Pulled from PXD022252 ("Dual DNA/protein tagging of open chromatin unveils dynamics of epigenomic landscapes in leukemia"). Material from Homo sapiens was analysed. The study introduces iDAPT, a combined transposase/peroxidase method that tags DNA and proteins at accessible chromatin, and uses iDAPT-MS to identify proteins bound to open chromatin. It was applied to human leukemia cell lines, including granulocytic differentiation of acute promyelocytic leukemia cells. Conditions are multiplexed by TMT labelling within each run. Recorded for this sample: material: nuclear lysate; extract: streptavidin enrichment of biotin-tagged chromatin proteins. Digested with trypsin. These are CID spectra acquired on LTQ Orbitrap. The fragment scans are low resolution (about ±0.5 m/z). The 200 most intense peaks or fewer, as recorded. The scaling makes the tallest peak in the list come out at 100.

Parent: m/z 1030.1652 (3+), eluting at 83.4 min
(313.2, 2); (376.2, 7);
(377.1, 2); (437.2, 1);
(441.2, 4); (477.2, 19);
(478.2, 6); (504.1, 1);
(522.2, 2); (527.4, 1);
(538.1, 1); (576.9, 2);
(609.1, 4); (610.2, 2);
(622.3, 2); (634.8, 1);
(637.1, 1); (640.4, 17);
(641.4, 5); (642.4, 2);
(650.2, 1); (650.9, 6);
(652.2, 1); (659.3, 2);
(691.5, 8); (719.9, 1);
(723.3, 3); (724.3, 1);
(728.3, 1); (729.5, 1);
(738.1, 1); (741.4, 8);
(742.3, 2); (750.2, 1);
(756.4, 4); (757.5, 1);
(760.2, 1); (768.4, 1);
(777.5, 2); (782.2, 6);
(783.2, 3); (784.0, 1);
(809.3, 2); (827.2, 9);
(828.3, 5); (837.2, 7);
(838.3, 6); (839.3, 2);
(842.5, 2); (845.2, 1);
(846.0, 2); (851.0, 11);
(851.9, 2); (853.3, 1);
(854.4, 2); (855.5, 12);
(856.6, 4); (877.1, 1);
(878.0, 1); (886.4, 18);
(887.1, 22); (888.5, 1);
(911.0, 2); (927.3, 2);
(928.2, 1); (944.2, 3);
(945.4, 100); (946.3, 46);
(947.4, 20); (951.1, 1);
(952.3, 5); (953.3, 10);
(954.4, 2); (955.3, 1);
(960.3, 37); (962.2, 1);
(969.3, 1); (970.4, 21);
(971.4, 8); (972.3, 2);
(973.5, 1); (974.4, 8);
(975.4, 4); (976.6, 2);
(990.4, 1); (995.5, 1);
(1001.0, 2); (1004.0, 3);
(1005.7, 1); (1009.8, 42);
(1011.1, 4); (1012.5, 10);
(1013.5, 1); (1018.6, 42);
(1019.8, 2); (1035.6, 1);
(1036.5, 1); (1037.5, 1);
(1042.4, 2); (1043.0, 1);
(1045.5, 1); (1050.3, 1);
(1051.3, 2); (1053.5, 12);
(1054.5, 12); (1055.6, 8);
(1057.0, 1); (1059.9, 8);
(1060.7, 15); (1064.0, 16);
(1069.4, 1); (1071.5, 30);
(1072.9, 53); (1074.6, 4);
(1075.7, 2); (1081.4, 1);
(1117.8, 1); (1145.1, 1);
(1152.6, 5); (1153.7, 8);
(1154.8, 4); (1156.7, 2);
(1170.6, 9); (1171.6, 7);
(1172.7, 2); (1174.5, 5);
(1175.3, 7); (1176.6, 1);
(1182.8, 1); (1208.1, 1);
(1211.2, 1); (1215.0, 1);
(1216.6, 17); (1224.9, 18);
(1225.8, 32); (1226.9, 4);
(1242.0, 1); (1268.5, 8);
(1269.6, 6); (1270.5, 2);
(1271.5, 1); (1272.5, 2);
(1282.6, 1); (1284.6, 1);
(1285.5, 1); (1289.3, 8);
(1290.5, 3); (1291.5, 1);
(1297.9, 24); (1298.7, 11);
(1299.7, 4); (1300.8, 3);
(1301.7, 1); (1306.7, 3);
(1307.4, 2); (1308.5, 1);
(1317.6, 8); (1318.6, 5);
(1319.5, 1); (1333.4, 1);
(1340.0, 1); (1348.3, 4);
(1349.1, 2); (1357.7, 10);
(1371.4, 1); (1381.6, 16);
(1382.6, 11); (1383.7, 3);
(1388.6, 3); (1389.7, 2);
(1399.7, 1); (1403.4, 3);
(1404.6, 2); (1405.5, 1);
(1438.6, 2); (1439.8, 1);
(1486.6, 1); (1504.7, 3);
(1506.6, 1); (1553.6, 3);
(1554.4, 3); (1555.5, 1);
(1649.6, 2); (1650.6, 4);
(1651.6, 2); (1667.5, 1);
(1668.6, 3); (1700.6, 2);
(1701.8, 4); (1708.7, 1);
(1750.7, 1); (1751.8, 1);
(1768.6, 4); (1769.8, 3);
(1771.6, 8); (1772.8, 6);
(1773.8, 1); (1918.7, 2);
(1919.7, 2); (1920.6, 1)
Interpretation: [TMT6plex]-YEEMYPPEIGDFAFVTDNTYTK[TMT6plex] [near certain]
Elemental formula: C137[13C]8H208N26[15N]2O44S
Calculated monoisotopic mass: 3087.4829 Da
Precursor error: -3.0 ppm
Bonds covered: 16 of 21
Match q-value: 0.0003
Residues whose order the peaks leave open: Y1-M4, P6-E8
Ions assigned:
| m/z | ion |
|---|---|
| 376.2 | y1 |
| 377.1 | y1 M+1 |
| 477.2 | y2 |
| 478.2 | y2 M+1 |
| 622.3 | y3-H2O |
| 640.4 | y3 |
| 641.4 | y3 M+1 |
| 659.3 | y9 2+ |
| 723.3 | y4-H2O |
| 724.3 | y4-H2O M+1 |
| 741.4 | y4 |
| 742.3 | y4 M+1 |
| 782.2 | b4 |
| 783.2 | b4 M+1 |
| 851.0 | b12 2+ |
| 855.5 | y5 |
| 856.6 | y5 M+1 |
| 886.4 | b13 2+ |
| 945.4 | b5 |
| 946.3 | b5 M+1 |
| 960.3 | b14 2+ |
| 970.4 | y6 |
| 971.4 | y6 M+1 |
| 1009.8 | b15 2+ |
| 1053.5 | y7-H2O |
| 1054.5 | y7-NH3 |
| 1055.6 | y7-NH3 M+1 |
| 1059.9 | b16 2+ |
| 1064.0 | y17-NH3 2+ or y17-H2O 2+ |
| 1071.5 | y7 |
| 1072.9 | y17 2+ |
| 1152.6 | y8-H2O |
| 1170.6 | y8 |
| 1171.6 | y8 M+1 |
| 1174.5 | b18 2+ |
| 1224.9 | b19 2+ |
| 1268.5 | b8 |
| 1269.6 | b8 M+1 |
| 1306.7 | b20 2+ |
| 1317.6 | y9 |
| 1318.6 | y9 M+1 |
| 1381.6 | b9 |
| 1382.6 | b9 M+1 |
| 1388.6 | y10 |
| 1389.7 | y10 M+1 |
| 1438.6 | b10 |
| 1439.8 | b10 M+1 |
| 1553.6 | b11 |
| 1554.4 | b11 M+1 |